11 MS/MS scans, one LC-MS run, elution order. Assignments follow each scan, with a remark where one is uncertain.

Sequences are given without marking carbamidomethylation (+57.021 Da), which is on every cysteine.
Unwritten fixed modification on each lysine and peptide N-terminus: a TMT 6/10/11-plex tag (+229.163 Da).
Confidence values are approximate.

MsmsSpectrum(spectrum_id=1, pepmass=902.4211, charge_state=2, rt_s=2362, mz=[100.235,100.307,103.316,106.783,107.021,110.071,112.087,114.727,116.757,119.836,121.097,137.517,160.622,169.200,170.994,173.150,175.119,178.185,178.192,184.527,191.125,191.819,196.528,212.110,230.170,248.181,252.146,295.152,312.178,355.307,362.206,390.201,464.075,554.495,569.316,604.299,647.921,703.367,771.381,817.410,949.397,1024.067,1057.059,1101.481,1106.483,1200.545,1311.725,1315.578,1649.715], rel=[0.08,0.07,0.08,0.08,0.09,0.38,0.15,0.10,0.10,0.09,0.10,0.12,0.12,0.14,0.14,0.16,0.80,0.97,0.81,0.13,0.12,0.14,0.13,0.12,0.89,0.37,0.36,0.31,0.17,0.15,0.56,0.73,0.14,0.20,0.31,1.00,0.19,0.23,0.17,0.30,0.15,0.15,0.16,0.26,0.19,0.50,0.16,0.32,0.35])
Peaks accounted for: 175.119: y1+ +R, 312.178: y2+ +H, 569.316: y5+ +TGV, 1101.481: y9+, 1200.545: y10+ +V, 1315.578: y11+ +D, 390.201: b1+ +C, 604.299: b3+ +VD, 703.367: b4+ +V, 817.410: b5+ +N, 1106.483: b7+ +EC, 295.152: y2-NH3+, 362.206: a1+, 110.071: immonium H, 112.087: immonium R-NH3, 230.170: cleaved tag
Candidate sequences: {"CVDVNECETGVHR": "very strong"}
From protein: Fibulin-2 (FBLN2, P98095)
Measured neutral mass: 1802.828 Da

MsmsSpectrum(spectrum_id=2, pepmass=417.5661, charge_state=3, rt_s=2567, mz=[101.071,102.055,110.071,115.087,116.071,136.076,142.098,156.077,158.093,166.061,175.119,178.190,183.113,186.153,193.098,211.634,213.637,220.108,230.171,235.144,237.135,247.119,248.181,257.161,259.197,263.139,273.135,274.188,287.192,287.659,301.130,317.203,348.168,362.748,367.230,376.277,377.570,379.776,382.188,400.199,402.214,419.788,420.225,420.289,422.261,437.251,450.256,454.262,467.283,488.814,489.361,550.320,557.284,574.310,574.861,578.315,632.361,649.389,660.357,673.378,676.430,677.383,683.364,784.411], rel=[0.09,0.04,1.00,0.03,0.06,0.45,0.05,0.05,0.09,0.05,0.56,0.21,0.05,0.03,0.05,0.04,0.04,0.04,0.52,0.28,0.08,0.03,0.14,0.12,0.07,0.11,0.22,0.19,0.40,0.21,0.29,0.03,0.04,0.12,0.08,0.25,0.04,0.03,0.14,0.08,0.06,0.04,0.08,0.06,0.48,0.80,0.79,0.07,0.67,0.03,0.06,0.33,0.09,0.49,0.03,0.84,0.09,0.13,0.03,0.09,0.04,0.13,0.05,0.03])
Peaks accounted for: 175.119: y1+ +R, 274.188: y2+ +V, 437.251: y3+ +Y, 574.310: y4+ +H, 287.659: y4++, 673.378: y5+ +V, 287.192: b1+ +G, 450.256: b2+ +Y, 578.315: b3+ +Q, 677.383: b4+ +V, 158.093: y1-NH3+, 257.161: y2-NH3+, 420.225: y3-NH3+, 557.284: y4-NH3+, 784.411: y6-NH3+, 660.357: b4-NH3+, 259.197: a1+, 422.261: a2+, 550.320: a3+, 649.389: a4+, 235.144: internal-YV-CO, 237.135: internal-VH, 263.139: internal-YV, 273.135: internal-HY-CO, 301.130: internal-HY, 400.199: internal-VHY, 101.071: immonium Q, 110.071: immonium H, 136.076: immonium Y, 230.171: cleaved tag
Candidate sequences: {"GYQVHYVR": "very strong"}
Measured neutral mass: 1249.676 Da

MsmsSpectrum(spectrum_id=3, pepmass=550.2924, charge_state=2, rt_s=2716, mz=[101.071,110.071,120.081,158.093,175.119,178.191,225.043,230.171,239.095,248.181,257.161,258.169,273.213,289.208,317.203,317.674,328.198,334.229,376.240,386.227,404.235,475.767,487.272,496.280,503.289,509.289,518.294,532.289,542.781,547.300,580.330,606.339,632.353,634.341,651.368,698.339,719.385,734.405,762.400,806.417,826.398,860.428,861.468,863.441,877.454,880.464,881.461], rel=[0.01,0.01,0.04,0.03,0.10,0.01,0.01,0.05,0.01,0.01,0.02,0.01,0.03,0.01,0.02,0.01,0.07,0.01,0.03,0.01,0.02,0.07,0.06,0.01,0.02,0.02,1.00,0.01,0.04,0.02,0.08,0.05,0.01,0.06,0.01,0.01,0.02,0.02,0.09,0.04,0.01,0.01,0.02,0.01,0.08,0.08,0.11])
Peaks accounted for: 175.119: y1+ +R, 317.203: b1+ +S, 404.235: b2+ +S, 698.339: b4+ +M[Oxidation]F, 826.398: b5+ +Q, 158.093: y1-NH3+, 257.161: y2-NH3+, 532.289: y4-NH3+, 632.353: y5-CH4SO+, 719.385: y6-CH4SO+, 386.227: b2-H2O+, 487.272: b3-CH4SO+, 634.341: b4-CH4SO+, 762.400: b5-CH4SO+, 861.468: b6-CH4SO+, 289.208: a1+, 376.240: a2+, 518.294: prec-CH4SO++, 101.071: immonium Q, 120.081: immonium F, 230.171: cleaved tag
Candidate sequences: {"SSM[Oxidation]FQVR": "strong"}
From protein: Platelet glycoprotein 4 (CD36, P16671)
Measured neutral mass: 1098.570 Da

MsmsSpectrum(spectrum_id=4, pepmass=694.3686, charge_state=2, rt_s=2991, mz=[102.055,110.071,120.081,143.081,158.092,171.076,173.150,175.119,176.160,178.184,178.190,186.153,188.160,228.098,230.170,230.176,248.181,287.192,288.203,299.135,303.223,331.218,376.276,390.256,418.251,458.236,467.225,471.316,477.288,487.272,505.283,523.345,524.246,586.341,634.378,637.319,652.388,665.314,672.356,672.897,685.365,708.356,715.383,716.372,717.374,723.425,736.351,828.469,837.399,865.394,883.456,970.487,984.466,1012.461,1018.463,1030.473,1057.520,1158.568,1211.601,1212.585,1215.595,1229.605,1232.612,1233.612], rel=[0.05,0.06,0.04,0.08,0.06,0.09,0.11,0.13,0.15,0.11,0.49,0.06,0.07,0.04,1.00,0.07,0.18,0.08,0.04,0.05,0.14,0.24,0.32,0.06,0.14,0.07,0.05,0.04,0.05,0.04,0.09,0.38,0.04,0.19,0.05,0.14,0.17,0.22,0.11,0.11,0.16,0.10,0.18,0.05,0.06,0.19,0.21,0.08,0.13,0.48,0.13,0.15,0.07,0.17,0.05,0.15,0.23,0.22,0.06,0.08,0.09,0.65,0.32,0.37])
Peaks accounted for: 376.276: y1+ +K, 523.345: y2+ +F, 652.388: y3+ +E, 723.425: y4+ +A, 883.456: y5+ +C, 970.487: y6+ +S, 1057.520: y7+ +S, 331.218: b1+ +T, 418.251: b2+ +S, 505.283: b3+ +S, 665.314: b4+ +C, 736.351: b5+ +A, 865.394: b6+ +E, 1012.461: b7+ +F, 634.378: y3-H2O+, 487.272: b3-H2O+, 303.223: a1+, 390.256: a2+, 477.288: a3+, 637.319: a4+, 708.356: a5+, 837.399: a6+, 984.466: a7+, 685.365: prec-H2O++, 102.055: immonium E, 120.081: immonium F, 230.170: cleaved tag
Candidate sequences: {"TSSCAEFK": "very strong"}
From protein: Hematopoietic progenitor cell antigen CD34 (CD34, P28906)
Measured neutral mass: 1386.723 Da

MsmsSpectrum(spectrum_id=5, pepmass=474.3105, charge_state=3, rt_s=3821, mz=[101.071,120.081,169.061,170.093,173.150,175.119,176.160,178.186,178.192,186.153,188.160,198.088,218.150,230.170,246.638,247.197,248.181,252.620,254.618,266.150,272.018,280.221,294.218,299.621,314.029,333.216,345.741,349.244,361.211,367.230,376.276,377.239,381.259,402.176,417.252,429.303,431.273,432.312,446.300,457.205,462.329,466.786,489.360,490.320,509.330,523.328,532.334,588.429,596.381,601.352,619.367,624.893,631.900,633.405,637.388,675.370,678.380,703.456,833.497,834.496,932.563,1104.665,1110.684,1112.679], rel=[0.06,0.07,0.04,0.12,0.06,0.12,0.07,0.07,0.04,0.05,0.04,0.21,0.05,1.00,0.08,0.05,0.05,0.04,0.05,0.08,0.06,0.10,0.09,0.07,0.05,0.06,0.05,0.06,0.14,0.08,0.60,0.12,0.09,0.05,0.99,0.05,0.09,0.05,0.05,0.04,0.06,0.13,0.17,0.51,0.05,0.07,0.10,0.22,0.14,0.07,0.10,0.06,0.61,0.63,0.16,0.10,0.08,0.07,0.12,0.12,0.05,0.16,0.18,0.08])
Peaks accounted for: 376.276: y1+ +K, 489.360: y2+ +I, 588.429: y3+ +V, 490.320: b2+ +IF, 619.367: b3+ +E, 833.497: b5+ +LT, 932.563: b6+ +V, 601.352: b3-H2O+, 462.329: a2+, 120.081: immonium F, 230.170: cleaved tag, 834.496: b5+ iso1
Candidate sequences: {"IFELTVIK": "strong"}
From protein: CUGBP Elav-like family member 3 (CELF3, Q5SZQ8)
Measured neutral mass: 1419.910 Da

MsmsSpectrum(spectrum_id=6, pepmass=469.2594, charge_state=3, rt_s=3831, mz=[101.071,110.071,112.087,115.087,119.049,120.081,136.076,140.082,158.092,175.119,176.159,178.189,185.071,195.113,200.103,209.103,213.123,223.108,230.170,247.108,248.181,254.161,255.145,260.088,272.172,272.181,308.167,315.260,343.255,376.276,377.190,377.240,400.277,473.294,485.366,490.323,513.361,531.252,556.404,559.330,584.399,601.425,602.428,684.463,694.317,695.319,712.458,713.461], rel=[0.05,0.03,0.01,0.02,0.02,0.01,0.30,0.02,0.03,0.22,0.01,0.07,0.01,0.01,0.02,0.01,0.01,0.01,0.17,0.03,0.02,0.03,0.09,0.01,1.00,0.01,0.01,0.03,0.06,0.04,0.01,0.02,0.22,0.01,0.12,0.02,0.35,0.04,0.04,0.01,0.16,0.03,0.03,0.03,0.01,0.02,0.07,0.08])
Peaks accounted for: 175.119: y1+ +R, 272.172: y2+ +P, 531.252: y5+ +SGD, 694.317: y6+ +Y, 343.255: b1+ +I, 400.277: b2+ +G, 513.361: b3+ +L, 584.399: b4+ +A, 712.458: b5+ +Q, 158.092: y1-NH3+, 254.161: y2-H2O+, 255.145: y2-NH3+, 315.260: a1+, 485.366: a3+, 556.404: a4+, 684.463: a5+, 200.103: internal-AQ, 260.088: internal-SGD, 101.071: immonium Q, 112.087: immonium R-NH3, 136.076: immonium Y, 230.170: cleaved tag
Candidate sequences: {"IGLAQYSGDPR": "very strong"}
From protein: Collagen alpha-1(XIV) chain (COL14A1, Q05707)
Measured neutral mass: 1404.756 Da

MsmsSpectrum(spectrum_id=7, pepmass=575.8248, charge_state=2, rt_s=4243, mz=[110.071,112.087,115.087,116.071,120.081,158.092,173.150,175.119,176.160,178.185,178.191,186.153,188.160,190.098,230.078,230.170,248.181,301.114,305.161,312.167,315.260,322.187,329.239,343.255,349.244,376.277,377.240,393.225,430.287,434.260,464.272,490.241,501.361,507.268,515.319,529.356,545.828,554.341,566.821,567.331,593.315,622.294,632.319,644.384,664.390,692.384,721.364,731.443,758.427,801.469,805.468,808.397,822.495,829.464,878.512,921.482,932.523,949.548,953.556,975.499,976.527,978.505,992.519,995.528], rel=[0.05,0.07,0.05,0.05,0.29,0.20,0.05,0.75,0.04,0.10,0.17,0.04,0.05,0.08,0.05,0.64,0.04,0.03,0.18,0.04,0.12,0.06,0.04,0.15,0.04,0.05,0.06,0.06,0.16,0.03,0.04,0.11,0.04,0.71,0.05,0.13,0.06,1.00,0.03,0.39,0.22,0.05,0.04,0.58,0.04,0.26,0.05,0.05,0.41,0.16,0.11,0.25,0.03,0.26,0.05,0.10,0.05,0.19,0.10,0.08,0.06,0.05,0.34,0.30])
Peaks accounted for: 175.119: y1+ +R, 322.187: y2+ +F, 393.225: y3+ +A, 507.268: y4+ +N, 622.294: y5+ +D, 721.364: y6+ +V, 808.397: y7+ +S, 343.255: b1+ +L, 430.287: b2+ +S, 529.356: b3+ +V, 644.384: b4+ +D, 758.427: b5+ +N, 829.464: b6+ +A, 976.527: b7+ +F, 158.092: y1-NH3+, 305.161: y2-NH3+, 490.241: y4-NH3+, 315.260: a1+, 501.361: a3+, 801.469: a6+, 566.821: prec-H2O++, 230.078: internal-DN, 301.114: internal-DNA, 112.087: immonium R-NH3, 120.081: immonium F, 230.170: cleaved tag
Candidate sequences: {"LSVDNAFR": "very strong"}
From protein: Microtubule-actin cross-linking factor 1, isoforms 1/2/3/4/5 (MACF1, Q9UPN3)
Measured neutral mass: 1149.635 Da

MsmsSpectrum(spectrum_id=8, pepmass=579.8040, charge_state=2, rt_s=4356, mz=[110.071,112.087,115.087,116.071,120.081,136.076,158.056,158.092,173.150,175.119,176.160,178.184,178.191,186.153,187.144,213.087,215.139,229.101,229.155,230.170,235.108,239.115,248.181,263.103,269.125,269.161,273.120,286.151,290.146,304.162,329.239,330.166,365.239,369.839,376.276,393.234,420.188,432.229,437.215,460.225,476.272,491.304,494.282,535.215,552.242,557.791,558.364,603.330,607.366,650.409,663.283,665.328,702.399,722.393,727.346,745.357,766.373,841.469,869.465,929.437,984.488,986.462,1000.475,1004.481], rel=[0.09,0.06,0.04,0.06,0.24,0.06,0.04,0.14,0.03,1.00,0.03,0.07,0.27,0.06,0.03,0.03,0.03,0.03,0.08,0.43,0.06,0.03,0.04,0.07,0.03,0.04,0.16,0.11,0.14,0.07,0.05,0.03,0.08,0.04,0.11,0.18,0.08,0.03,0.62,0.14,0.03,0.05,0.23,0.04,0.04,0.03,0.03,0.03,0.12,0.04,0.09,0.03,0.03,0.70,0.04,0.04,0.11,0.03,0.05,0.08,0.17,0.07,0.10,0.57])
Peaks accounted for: 175.119: y1+ +R, 290.146: y2+ +D, 437.215: y3+ +F, 552.242: y4+ +D, 665.328: y5+ +L, 766.373: y6+ +T, 393.234: b1+ +Y, 494.282: b2+ +T, 607.366: b3+ +L, 722.393: b4+ +D, 869.465: b5+ +F, 984.488: b6+ +D, 158.092: y1-NH3+, 273.120: y2-NH3+, 420.188: y3-NH3+, 535.215: y4-NH3+, 476.272: b2-H2O+, 365.239: a1+, 841.469: a5+, 187.144: internal-TL-CO, 215.139: internal-TL, 235.108: internal-DF-CO, 263.103: internal-DF, 330.166: internal-TLD, 112.087: immonium R-NH3, 120.081: immonium F, 136.076: immonium Y, 230.170: cleaved tag
Candidate sequences: {"YTLDFDR": "very strong"}
From protein: Aggrecan core protein (ACAN, P16112)
Measured neutral mass: 1157.593 Da

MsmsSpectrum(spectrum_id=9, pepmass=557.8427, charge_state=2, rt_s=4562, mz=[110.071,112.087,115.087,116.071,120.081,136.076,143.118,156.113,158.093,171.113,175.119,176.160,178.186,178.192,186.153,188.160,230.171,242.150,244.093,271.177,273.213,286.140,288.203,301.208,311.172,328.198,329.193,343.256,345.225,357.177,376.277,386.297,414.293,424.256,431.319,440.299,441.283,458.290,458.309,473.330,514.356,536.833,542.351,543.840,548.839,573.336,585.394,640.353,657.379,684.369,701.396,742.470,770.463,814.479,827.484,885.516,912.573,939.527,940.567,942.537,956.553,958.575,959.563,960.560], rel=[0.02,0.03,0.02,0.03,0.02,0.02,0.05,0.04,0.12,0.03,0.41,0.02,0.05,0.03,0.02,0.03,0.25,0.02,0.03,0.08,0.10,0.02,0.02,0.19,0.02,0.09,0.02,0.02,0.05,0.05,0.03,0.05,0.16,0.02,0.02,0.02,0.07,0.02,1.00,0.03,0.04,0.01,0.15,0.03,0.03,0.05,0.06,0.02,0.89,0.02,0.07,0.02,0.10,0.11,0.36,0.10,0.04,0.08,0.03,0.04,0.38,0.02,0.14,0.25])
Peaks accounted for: 175.119: y1+ +R, 288.203: y2+ +L, 345.225: y3+ +G, 458.309: y4+ +L, 573.336: y5+ +D, 701.396: y6+ +Q, 814.479: y7+ +L, 301.208: b1+ +A, 414.293: b2+ +L, 542.351: b3+ +Q, 657.379: b4+ +D, 770.463: b5+ +L, 827.484: b6+ +G, 940.567: b7+ +L, 158.093: y1-NH3+, 271.177: y2-NH3+, 328.198: y3-NH3+, 440.299: y4-H2O+, 441.283: y4-NH3+, 684.369: y6-NH3+, 640.353: b4-NH3+, 273.213: a1+, 386.297: a2+, 514.356: a3+, 742.470: a5+, 912.573: a7+, 548.839: prec-H2O++, 143.118: internal-LG-CO, 171.113: internal-LG, 242.150: internal-LQ, 244.093: internal-QD, 286.140: internal-DLG, 357.177: internal-LQD, 112.087: immonium R-NH3, 230.171: cleaved tag
Candidate sequences: {"ALQDLGLR": "very strong"}
From protein: Putative hydrolase DDAH2 (DDAH2, O95865)
Measured neutral mass: 1113.671 Da

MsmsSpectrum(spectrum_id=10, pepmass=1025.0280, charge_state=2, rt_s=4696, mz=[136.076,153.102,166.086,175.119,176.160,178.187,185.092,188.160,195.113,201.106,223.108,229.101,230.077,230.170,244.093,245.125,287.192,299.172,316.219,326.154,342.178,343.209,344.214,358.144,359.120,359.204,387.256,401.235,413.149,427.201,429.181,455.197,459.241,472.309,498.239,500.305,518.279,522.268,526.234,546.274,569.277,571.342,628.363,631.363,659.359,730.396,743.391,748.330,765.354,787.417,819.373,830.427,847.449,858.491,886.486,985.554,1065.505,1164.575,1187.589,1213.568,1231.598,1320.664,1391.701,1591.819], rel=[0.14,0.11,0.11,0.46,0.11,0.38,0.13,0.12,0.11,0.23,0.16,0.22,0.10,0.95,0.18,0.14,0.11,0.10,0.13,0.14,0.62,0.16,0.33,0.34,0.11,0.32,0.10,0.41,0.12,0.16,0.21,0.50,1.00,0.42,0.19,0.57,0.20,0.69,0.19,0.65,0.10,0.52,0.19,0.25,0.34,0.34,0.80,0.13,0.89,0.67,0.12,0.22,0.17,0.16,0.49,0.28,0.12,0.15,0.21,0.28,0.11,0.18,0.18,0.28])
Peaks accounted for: 175.119: y1+ +R, 359.204: y3+ +PS, 522.268: y4+ +Y, 765.354: y6+ +NE, 344.214: b1+ +N, 459.241: b2+ +D, 546.274: b3+ +S, 659.359: b4+ +L, 730.396: b5+ +A, 787.417: b6+ +G, 886.486: b7+ +V, 985.554: b8+ +V, 245.125: y2-NH3+, 342.178: y3-NH3+, 748.330: y6-NH3+, 743.391: y14-H2O++, 316.219: a1+, 518.279: a3+, 631.363: a4+, 858.491: a7+, 185.092: internal-PS, 230.077: internal-DN, 244.093: internal-NE, 359.120: internal-DNE, 136.076: immonium Y, 230.170: cleaved tag
Candidate sequences: {"NDSLAGVVIADNEYPSR": "very strong"}
From protein: Synaptobrevin homolog YKT6 (YKT6, O15498)
Measured neutral mass: 2048.041 Da

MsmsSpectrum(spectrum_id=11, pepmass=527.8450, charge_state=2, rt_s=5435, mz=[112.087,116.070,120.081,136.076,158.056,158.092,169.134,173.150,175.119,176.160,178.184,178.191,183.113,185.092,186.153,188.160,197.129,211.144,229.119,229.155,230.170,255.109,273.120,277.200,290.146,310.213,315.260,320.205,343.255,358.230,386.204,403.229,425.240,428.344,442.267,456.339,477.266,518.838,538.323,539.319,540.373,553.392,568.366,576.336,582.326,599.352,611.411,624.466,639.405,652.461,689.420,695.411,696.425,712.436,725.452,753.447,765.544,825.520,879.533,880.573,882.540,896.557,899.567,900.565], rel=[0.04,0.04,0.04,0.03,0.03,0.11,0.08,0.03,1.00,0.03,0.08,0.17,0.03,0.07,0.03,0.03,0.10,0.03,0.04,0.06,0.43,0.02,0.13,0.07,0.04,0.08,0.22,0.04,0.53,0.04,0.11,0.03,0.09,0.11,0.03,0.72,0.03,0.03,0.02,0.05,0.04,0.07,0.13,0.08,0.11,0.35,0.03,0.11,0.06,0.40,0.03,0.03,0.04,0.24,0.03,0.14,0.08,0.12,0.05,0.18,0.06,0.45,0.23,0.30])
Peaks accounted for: 175.119: y1+ +R, 290.146: y2+ +D, 403.229: y3+ +L, 599.352: y5+ +PV, 712.436: y6+ +I, 343.255: b1+ +L, 456.339: b2+ +I, 553.392: b3+ +P, 652.461: b4+ +V, 765.544: b5+ +L, 880.573: b6+ +D, 158.092: y1-NH3+, 273.120: y2-NH3+, 386.204: y3-NH3+, 582.326: y5-NH3+, 695.411: y6-NH3+, 315.260: a1+, 428.344: a2+, 624.466: a4+, 518.838: prec-H2O++, 169.134: internal-PV-CO, 197.129: internal-PV, 211.144: internal-IP, 229.119: internal-LD, 310.213: internal-IPV, 425.240: internal-PVLD, 112.087: immonium R-NH3, 230.170: cleaved tag
Candidate sequences: {"LIPVLDR": "moderate", "LLPVLDR": "very weak"}
The I/L forms fit the peaks equally well.
Measured neutral mass: 1053.675 Da

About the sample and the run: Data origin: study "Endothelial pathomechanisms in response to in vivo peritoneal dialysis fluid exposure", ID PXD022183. The sample was sourced from Homo sapiens. enzyme=trypsin. The fragmentation method was HCD, and the measurements were made on Q Exactive.